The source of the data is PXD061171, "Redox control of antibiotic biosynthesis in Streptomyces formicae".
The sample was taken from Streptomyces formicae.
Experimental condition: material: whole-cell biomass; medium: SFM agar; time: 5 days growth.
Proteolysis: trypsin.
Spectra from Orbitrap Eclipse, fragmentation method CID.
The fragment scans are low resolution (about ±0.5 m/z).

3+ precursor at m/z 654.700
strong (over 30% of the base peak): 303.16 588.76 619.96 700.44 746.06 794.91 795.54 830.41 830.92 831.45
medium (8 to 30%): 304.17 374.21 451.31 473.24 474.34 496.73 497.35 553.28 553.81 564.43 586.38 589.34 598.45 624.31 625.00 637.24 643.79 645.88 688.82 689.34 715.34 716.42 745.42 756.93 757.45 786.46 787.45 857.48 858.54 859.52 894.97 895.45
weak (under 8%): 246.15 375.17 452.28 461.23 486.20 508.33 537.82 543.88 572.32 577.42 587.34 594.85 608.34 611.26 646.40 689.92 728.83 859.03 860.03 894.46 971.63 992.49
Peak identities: 830.92 [b(14)++] | 303.16 [y(3)] | 588.76 [b(9)++] | 794.91 [b(13)++] | 374.21 [y(4)] | 689.34 [b(11)++] | 473.24 [y(5)] | 745.42 [b(12)++ or b(4)-H2O] | 553.28 [b(8)++] | 786.46 [y(8)] | 624.31 [b(10)++] | 894.97 [b(16)++] | 715.34 [y(7)] | 787.45 [y(8) M+1] | 586.38 [y(6)] | 857.48 [y(9)] | 474.34 [y(5) M+1] | 375.17 [y(4) M+1] | 992.49 [b(7)] | 246.15 [y(2)] | 859.03 [b(15)++]
Putative IDs:
- [TMTpro]-TLEDSAALAAELVAGAR - 90%
Modifications: a TMTpro tag on the N-terminus | Chemical formula: C78[13C]7H145N21[15N]2O29 | Cleavages seen: 10 of 16 | From protein: Ferredoxin reductase (KY5_2586c, A0A291Q848) | Protein positions: 127-143 | Neutral mass: 1961.078 Da | Residues the ladder does not order: T1-A7